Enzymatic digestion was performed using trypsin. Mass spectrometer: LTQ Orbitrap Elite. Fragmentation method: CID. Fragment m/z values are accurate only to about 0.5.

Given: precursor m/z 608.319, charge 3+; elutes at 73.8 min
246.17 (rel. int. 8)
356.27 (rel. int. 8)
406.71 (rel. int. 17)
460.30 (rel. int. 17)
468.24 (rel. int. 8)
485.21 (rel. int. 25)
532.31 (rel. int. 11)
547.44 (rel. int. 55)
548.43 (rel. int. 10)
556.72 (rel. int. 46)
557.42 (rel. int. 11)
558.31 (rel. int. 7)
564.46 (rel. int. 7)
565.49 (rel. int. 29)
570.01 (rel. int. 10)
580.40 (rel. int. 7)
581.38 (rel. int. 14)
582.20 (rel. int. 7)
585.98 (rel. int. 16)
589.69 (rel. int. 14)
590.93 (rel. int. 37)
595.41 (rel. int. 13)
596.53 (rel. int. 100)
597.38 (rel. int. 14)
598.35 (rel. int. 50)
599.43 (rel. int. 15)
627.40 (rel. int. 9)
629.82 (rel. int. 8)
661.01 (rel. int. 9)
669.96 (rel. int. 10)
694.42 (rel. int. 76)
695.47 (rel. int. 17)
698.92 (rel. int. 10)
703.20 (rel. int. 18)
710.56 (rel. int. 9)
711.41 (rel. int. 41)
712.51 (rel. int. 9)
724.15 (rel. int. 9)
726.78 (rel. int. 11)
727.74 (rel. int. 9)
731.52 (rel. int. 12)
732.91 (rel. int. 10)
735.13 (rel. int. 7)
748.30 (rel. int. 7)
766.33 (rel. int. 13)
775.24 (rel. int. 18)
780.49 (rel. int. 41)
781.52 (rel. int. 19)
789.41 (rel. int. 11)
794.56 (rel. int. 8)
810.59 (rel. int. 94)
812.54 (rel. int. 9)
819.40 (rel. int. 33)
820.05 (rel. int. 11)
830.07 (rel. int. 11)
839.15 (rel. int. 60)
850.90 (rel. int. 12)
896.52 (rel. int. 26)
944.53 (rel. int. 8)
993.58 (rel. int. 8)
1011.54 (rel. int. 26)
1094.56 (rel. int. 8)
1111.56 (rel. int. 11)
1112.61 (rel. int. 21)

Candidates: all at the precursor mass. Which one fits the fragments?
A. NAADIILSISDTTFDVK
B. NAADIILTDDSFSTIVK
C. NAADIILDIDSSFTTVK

B = NAADIILTDDSFSTIVK. Count of matched b and y ions: 10 for A, 16 for B and 10 for C.

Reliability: 0.99
Peak identities:
  246.17 y2+ +VK
  460.30 y4+ +TI
  547.44 y5+ +S
  694.42 y6+ +F
  781.52 y7+ +S
  896.52 y8+ +D
  1011.54 y9+ +D
  1112.61 y10+ +T
  556.72 y10++
  669.96 y12++ +IL
  726.78 y13++ +I
  819.40 y15++ +AD
  485.21 b5+
  598.35 b6+ +I
  711.41 b7+ +L
  812.54 b8+ +T
  406.71 b8++
  565.49 b11++ +DDS
  732.91 b14++ +FST
  789.41 b15++ +I
  839.15 b16++ +V
  993.58 y9-H2O+
  1094.56 y10-H2O+
  661.01 y12-H2O++
  810.59 y15-H2O++
  468.24 b5-NH3+
  580.40 b6-H2O+
  794.56 b8-H2O+
  1111.56 b11-H2O+
  629.82 b12-H2O++
  780.49 b15-H2O++
  830.07 b16-H2O++
  548.43 y5+ M+1
  599.43 b6+ M+1
  695.47 y6+ M+1
  712.51 b7+ M+1